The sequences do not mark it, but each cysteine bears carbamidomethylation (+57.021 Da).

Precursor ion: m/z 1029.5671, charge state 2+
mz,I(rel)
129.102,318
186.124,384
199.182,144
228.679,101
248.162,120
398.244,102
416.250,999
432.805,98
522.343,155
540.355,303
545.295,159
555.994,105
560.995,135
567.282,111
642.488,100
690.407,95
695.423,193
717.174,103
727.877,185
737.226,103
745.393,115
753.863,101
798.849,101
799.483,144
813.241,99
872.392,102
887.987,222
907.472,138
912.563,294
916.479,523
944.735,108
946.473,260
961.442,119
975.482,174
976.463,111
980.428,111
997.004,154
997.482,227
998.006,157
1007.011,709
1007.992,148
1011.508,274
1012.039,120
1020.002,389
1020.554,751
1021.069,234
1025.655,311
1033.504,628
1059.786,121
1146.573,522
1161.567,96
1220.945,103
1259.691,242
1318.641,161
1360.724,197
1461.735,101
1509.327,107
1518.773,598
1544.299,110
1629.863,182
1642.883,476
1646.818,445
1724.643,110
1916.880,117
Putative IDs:
- LLGKQGTTLLSCIQEPATK - 0.99
Monoisotopic mass: 2057.1191 Da
Intensity explained: 60%
Observed mass: 2057.120 Da
Stretches of unproven order: C12-Q14, P16-A17, T18-K19
Marked peaks:
m/z 129.102: y1-H2O
m/z 186.124: int GK
m/z 199.182: a2
m/z 248.162: y2
m/z 398.244: y4-H2O
m/z 416.250: y4
m/z 522.343: b5-H2O
m/z 540.355: b5
m/z 545.295: y5
m/z 799.483: b8
m/z 887.987: y16(2+)
m/z 907.472: y17-H2O(2+)
m/z 912.563: b9
m/z 916.479: y17(2+)
m/z 946.473: y8
m/z 1020.554: precursor-H2O(2+)
m/z 1021.069: precursor-NH3(2+)
m/z 1025.655: b10
m/z 1033.504: y9
m/z 1146.573: y10
m/z 1259.691: y11
m/z 1360.724: y12
m/z 1461.735: y13
m/z 1518.773: y14
m/z 1642.883: b15
m/z 1646.818: y15

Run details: Recorded for this sample: run type: standard. MS2 fragmentation method: HCD. Origin: chemical peptide synthesis.